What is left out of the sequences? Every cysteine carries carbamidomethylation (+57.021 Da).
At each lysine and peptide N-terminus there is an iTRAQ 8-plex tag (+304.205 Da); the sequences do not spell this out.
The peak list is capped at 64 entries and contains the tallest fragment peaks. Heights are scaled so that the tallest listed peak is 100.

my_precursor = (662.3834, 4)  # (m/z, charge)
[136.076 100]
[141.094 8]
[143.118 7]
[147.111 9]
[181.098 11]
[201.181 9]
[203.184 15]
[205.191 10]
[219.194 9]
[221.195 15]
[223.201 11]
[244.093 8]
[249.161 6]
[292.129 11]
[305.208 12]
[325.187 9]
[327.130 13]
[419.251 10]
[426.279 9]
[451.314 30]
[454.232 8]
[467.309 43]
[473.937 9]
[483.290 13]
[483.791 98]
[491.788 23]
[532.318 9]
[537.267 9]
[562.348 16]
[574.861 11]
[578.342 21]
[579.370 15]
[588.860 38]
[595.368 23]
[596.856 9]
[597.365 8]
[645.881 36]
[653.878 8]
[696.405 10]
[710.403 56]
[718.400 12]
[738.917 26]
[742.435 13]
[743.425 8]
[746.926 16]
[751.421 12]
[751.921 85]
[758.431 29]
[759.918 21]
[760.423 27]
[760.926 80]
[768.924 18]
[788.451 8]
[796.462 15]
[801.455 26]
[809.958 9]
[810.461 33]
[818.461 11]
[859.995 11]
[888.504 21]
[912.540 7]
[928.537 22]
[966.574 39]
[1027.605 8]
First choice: not identified
Observed mass: 2645.504 Da

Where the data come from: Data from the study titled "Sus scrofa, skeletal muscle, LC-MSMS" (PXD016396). Species: Sus scrofa domesticus. Conditions of this sample: run type: fraction series; strain: Duroc x Landrace x Large White crossbred; material: longissimus dorsi skeletal muscle; multiplexed diets: control (1.31% lysine), lysine deficiency (0.83% lysine), lysine rescue, pooled reference; fraction: 14. Digestion enzyme: trypsin. Measured on Orbitrap Fusion (HCD).